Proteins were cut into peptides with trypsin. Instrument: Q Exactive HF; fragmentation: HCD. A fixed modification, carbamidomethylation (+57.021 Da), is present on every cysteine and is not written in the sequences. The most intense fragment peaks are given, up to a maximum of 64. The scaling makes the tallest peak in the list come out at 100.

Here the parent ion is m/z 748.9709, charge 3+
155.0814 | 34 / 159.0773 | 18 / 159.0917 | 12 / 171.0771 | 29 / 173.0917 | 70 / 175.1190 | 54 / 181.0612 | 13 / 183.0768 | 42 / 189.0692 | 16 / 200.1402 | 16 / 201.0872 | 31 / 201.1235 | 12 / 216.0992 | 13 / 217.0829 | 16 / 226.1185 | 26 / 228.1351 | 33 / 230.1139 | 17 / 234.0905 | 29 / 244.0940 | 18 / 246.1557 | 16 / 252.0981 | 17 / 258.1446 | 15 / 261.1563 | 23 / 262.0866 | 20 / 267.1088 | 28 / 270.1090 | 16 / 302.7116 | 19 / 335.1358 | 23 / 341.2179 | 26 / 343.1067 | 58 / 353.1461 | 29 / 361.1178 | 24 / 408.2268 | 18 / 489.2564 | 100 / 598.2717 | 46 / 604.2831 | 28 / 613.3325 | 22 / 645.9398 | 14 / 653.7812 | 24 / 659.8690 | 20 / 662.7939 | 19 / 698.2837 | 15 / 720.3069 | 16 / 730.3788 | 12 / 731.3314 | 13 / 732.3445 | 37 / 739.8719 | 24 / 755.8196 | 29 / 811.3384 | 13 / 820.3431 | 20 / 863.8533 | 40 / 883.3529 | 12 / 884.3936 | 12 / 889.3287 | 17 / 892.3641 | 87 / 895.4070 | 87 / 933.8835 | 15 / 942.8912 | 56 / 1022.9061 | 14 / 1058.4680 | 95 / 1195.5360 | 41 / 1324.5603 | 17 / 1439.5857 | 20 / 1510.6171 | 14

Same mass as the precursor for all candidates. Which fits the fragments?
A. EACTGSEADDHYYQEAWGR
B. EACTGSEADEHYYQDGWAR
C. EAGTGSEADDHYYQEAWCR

Result: B, EACTGSEADEHYYQDGWAR.

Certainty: 99%
Matched peaks: 489.2564 [y4]; 1058.4680 [y8]; 895.4070 [y7]; 892.3641 [y15 2+]; 173.0917 [a2]; 343.1067 [b3-H2O]; 942.8912 [y16 2+]; 175.1190 [y1]; 598.2717 [y9 2+]; 183.0768 [b2-H2O]; 1195.5360 [y9]; 863.8533 [y14 2+]; 732.3445 [y6]; 201.0872 [b2]; 755.8196 [y12 2+]; 234.0905 [internal CT-CO]; 267.1088 [internal EH]; 604.2831 [y5]; 653.7812 [y10-H2O 2+]; 361.1178 [b3]; 262.0866 [internal CT]; 820.3431 [y13 2+]; 1439.5857 [y11]; 662.7939 [y10 2+]; 244.0940 [internal QD]; 159.0773 [internal TG]; 1324.5603 [y10]; 246.1557 [y2]; 720.3069 [y11 2+]; 217.0829 [internal SE]; 933.8835 [y16-H2O 2+]; 1022.9061 [y17 2+]; 1510.6171 [y12]; 811.3384 [y13-H2O 2+]; 216.0992 [internal QD-CO]; 883.3529 [y15-H2O 2+]; 159.0917 [Imm-W]